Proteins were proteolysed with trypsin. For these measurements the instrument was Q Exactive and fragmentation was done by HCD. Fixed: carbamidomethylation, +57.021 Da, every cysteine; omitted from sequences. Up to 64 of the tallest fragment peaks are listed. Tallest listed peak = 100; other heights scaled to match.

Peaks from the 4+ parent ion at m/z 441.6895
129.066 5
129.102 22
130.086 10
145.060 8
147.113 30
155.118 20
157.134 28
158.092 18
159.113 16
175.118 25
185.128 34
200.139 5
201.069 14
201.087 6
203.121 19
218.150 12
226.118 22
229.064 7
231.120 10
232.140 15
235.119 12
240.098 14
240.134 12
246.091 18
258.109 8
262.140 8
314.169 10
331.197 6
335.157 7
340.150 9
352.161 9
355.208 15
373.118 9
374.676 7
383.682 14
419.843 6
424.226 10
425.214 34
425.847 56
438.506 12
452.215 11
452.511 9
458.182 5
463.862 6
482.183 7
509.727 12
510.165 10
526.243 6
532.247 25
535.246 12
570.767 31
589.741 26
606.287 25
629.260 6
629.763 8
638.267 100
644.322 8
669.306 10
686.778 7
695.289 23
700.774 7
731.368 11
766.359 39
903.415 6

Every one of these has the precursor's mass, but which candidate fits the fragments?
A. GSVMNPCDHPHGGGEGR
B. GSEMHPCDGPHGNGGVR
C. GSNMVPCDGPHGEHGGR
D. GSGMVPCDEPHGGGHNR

A fits best. Series b and y, matched ions: 17 for A, 2 for B, 10 for C and 2 for D.

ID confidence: very strong, 99%
Assigned peaks:
638.267  y12^2
425.847  y12^3
766.359  y8
589.741  y11^2
532.247  y6
175.118  y1
695.289  y13^2
226.118  b3-H2O
158.092  y1-NH3
246.091  MN internal
232.140  y2
383.682  y8^2
235.119  HP internal
509.727  y10^2
452.215  y9^2
669.306  y7
340.150  y10^3
373.118  PCD internal
145.060  b2
629.763  y12-H2O^2 M+1
335.157  y7^2
374.676  y8-H2O^2
686.778  y13-NH3^2
629.260  y12-H2O^2
463.862  y13^3
903.415  y9